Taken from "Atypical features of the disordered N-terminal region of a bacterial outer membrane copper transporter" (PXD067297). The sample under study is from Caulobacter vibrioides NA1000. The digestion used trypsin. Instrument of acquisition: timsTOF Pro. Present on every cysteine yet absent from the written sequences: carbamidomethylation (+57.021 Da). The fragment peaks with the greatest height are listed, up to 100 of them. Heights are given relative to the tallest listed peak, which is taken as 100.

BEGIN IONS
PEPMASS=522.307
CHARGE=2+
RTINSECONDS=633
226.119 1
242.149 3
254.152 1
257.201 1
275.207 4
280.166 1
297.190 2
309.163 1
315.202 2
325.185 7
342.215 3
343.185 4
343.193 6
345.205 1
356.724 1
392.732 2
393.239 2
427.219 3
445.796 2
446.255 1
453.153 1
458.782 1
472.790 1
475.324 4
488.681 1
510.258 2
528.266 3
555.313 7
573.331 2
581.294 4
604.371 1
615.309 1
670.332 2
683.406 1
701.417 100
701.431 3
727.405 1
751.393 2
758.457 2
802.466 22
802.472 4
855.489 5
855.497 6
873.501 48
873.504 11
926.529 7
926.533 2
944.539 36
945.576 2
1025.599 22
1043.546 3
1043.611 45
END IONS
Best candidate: VAATPETVKK (high, 99%)
Mods: none
Intensity explained: 67%
Cleavages seen: 7 of 9
Protein match: NAD(P) transhydrogenase subunit alpha part 1 (CCNA_03414, A0A0H3CC88)
Residues: 19-28
Residues whose order the peaks leave open: T7-V8
Peak annotations:
275.207 → y(2)
475.324 → y(4)
604.371 → y(5)
701.417 → y(6)
802.466 → y(7)
873.504 → y(8)
944.539 → y(9)
242.149 → b(3)
343.193 → b(4)
683.406 → y(6)-H2O
392.732 → y(7)-H2O++
855.497 → y(8)-H2O
926.529 → y(9)-H2O
325.185 → b(4)-H2O
751.393 → b(8)-H2O
315.202 → a(4)
1043.611 → prec
427.219 → internal PETV
555.313 → internal PETVK